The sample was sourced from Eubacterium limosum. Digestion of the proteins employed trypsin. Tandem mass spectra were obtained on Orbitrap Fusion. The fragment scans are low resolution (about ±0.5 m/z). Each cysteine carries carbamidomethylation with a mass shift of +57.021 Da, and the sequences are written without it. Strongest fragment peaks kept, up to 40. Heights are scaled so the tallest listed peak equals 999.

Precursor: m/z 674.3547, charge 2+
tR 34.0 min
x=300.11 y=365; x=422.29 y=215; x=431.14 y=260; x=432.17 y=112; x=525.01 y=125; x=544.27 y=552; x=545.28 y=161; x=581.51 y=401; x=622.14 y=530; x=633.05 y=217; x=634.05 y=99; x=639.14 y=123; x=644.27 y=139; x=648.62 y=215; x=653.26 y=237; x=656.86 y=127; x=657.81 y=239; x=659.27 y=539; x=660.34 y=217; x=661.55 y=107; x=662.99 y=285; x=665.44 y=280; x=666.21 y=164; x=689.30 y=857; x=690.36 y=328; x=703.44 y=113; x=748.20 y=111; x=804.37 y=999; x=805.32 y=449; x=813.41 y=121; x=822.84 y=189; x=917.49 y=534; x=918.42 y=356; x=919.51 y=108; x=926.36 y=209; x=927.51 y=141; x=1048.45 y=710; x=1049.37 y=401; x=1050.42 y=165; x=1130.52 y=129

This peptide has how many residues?
Length: 13 residues.

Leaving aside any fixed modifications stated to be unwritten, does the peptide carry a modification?
No, nothing to report.

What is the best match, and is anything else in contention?
DAIMLDPGIGFAK, probability 0.99

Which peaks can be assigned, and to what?
b3	300.11
y4	422.29
b4	431.14
y10^2	525.01
b5	544.27
b5 M+1	545.28
y11^2	581.51
b6	659.27
b6 M+1	660.34
p-H2O^2	665.44
y7	689.30
y7 M+1	690.36
y8	804.37
y8 M+1	805.32
b8	813.41
y9	917.49
y9 M+1	918.42
b9	926.36
b9 M+1	927.51
y10	1048.45
y10 M+1	1049.37
b11	1130.52

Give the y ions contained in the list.
y4, y7, y8, y9, y10 and y11.

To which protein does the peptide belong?
Dihydropteroate synthase (B2M23_09825, A0AAC9W3E6), residues 173 to 185 (not unique: other genes encoding it, 1).

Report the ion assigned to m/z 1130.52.
What appears at m/z 1130.52 is b11, namely the first 11 residues (DAIMLDPGIGF), charge 1+.

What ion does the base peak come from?
The peak at m/z 804.37 is assigned to y8, which represents the last 8 residues (DPGIGFAK), charge 1+.